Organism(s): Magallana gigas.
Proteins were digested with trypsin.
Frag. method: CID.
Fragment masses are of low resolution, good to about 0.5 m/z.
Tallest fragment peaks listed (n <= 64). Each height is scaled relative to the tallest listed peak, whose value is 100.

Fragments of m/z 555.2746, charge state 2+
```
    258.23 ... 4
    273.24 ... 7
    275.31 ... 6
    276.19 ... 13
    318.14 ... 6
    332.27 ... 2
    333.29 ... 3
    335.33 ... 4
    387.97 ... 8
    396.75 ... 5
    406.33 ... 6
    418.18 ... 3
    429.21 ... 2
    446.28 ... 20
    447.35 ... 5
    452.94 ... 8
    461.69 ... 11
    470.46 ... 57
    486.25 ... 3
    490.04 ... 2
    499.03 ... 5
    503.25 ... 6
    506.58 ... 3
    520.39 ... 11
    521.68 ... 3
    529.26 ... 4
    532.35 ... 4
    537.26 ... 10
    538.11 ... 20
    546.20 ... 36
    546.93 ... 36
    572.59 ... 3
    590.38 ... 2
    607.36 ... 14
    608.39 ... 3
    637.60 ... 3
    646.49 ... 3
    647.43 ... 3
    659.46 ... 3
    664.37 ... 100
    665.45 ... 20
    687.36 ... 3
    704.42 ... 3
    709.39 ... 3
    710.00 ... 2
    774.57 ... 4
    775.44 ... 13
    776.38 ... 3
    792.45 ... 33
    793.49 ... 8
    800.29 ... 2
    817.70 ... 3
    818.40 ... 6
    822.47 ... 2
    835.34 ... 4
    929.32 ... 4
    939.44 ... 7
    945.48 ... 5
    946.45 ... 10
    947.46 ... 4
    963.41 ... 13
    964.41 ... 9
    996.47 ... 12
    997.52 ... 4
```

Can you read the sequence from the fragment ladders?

The 2+ precursor at m/z 555.2746 corresponds to a neutral mass of 1108.535 Da.

y series | from C-terminus | start H2O + H+ (19.018):
y2 275.31: +256.29 = maybe K/Q + K/Q
y3 406.33: +131.02 = M
y4 520.39: +114.06 = N
y5 607.36: +86.97 = S
y6 664.37: +57.01 = G
y7 792.45: +128.08 = K/Q
y8 939.44: +146.99 = F
y9 996.47: +57.03 = G
Difference between MH+ and the last y ion: 113.07 = L/I

The b-ion series, read from the N-terminus, with a start of 1.007 (one proton):
b? 318.14: +317.13 = a gap that may be M + W (this step gives no order)
b? 446.28: +128.14 = K/Q
b? 704.42: +258.14 = maybe E + E
b? 835.34: +130.92 = M
b? 963.41: +128.07 = K/Q
Remainder from the last b ion to MH+ minus water: 128.12 = K/Q

Peptide match LGFQGSNMQK; calc. mass 1108.534 Da. Telling L from I or K from Q takes more than these masses.

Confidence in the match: secure
Peak annotations: y6 = 664.37; y8^2 = 470.46; precursor-H2O^2 = 546.20; y7 = 792.45; y6+i = 665.45; b4 = 446.28; y5 = 607.36; b9 = 963.41; y7-NH3 = 775.44; y9 = 996.47; y4 = 520.39; b9-NH3 = 946.45; b9+i = 964.41; y7+i = 793.49; y8 = 939.44; b3 = 318.14; y3 = 406.33; b8-NH3 = 818.40; y2 = 275.31; y7^2 = 396.75; b9-H2O = 945.48; b4+i = 447.35; y9+i = 997.52; y2-NH3 = 258.23; b8 = 835.34; b9-NH3+i = 947.46; b7 = 704.42; b7-NH3 = 687.36; y7-NH3+i = 776.38; y5+i = 608.39; b5-NH3 = 486.25; b4-NH3 = 429.21